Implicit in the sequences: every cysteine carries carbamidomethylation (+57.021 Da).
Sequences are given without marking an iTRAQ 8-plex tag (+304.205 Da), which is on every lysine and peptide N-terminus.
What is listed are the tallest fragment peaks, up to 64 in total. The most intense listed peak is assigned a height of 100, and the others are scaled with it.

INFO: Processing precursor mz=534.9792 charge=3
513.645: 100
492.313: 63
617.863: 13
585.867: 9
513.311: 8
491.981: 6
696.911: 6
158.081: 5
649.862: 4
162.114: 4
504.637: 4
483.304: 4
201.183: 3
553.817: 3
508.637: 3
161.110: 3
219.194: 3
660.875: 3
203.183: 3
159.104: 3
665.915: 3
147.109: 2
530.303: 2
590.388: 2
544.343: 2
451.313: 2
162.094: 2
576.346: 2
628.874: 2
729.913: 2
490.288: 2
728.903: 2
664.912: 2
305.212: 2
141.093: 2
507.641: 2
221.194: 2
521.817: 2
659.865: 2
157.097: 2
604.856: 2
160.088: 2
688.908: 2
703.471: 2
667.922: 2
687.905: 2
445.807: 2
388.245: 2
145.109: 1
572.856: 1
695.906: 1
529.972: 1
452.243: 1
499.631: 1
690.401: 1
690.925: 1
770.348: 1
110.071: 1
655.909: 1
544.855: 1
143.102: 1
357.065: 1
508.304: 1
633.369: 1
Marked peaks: 451.313 [y1 +K]; 445.807 [y5 2+]; 576.346 [y8 2+ +GGM(ox)]; 452.243 [b1 +M(ox)]; 770.348 [b5]; 590.388 [y2-NH3]; 703.471 [y3-NH3]; 544.343 [y8-CH4SO 2+]; 513.645 [p-CH4SO 3+]; 305.212 [tag ion]
Candidate: M(ox)GGM(ox)GLIRK
How sure: 0.90
Precursor error: -3.1 ppm | Backbone bonds with an ion: 4 of 8 | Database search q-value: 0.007 | Protein: 40S ribosomal protein S29 (PTTT1_LOCUS7787, A0A8J9SFN8) | Taxon: Phaeodactylum tricornutum | Precursor neutral mass: 1601.916 Da

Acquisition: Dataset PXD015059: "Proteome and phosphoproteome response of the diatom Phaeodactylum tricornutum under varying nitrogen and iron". Organism(s): Phaeodactylum tricornutum. Conditions of this sample: material: cells. The protease here was trypsin. Instrument | LTQ Orbitrap Velos.